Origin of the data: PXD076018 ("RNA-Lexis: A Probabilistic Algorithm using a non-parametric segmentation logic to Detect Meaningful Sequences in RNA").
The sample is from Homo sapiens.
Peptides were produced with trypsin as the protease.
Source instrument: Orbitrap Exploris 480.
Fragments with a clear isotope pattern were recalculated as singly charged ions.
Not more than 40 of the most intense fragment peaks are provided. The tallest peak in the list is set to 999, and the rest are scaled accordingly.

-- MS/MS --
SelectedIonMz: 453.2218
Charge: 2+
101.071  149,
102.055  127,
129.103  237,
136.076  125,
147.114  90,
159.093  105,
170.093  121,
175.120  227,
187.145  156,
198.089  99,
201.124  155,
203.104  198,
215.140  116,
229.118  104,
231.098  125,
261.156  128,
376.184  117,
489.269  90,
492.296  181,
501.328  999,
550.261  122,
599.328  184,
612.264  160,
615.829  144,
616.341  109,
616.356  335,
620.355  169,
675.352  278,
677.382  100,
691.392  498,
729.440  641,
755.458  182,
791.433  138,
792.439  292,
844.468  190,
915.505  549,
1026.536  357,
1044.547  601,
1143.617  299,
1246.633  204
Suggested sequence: unassigned
Measured neutral mass: 904.429 Da